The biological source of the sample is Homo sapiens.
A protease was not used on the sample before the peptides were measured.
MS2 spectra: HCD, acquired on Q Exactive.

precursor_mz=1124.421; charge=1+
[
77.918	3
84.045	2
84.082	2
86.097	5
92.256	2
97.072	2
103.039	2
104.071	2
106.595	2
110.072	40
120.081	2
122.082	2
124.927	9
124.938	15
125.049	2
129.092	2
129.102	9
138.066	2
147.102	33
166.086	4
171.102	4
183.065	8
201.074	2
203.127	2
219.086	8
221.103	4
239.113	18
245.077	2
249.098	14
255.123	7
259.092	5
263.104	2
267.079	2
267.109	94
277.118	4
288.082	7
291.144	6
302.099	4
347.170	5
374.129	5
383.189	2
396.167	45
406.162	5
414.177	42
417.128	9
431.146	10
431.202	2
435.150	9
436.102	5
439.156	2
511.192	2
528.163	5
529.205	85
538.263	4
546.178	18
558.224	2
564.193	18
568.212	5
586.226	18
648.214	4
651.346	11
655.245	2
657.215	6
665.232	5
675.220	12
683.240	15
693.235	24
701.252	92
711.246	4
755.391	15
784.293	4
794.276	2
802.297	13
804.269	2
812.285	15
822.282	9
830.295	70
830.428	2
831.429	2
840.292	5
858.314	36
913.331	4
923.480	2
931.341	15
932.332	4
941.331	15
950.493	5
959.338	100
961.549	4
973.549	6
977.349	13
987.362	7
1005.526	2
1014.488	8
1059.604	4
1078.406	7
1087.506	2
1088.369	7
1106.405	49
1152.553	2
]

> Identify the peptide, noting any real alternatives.
HEFDGDEEF - firm

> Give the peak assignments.
959.338: b8 | 267.109: b2 | 701.252: b6 | 529.205: b4 | 830.295: b7 | 1106.405: p-H2O | 414.177: b3 | 110.072: imm(H) | 858.314: y7 | 693.235: y6-H2O | 586.226: b5 | 239.113: a2 | 941.331: b8-H2O | 683.240: b6-H2O | 931.341: a8 | 812.285: b7-H2O | 802.297: a7 | 435.150: int(FDGD) | 417.128: int(DGDE) | 987.362: y8 | 288.082: int(DGD) | 406.162: y3-H2O | 259.092: int(EE) | 568.212: b5-H2O | 302.099: int(GDE) | 166.086: y1 | 711.246: y6 | 277.118: y2-H2O | 511.192: b4-H2O | 245.077: int(DE) | 120.081: imm(F) | 84.045: imm(E-H2O) | 263.104: int(FD)